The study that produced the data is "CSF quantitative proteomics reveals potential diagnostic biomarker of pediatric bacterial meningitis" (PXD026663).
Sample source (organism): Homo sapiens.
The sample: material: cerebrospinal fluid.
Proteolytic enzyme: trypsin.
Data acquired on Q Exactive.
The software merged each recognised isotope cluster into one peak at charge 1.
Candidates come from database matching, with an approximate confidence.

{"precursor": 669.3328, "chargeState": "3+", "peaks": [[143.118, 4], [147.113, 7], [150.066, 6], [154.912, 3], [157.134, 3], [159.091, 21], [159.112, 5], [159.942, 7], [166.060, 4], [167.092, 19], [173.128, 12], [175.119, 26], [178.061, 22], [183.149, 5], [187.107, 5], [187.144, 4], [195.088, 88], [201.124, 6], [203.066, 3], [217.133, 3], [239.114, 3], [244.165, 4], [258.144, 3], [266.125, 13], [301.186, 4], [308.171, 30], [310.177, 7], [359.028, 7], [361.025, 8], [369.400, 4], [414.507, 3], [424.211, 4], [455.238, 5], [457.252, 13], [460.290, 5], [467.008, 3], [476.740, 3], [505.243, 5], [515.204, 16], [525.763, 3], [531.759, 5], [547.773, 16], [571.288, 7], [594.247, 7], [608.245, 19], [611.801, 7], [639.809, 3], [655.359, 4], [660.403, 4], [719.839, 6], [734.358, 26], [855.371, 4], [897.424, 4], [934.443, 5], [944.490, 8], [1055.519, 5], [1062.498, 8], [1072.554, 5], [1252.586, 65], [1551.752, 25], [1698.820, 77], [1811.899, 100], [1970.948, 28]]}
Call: GHLFLQTDQPIYNPGQR, carrying a sodium ion in place of a proton (+21.982 Da) at an undetermined site (confidence 90%)
Ion assignments: 167.092 is a2, 175.119 is y1, 195.088 is b2, 308.171 is b3, 455.238 is b4, 457.252 is y4, 531.759 is b9++, 571.288 is y5, 719.839 is y12++, 734.358 is y6, 934.443 is b8, 944.490 is y8, 1055.519 is y9-NH3, 1062.498 is b9, 1072.554 is y9, 1551.752 is y13, 1698.820 is y14, 1811.899 is y15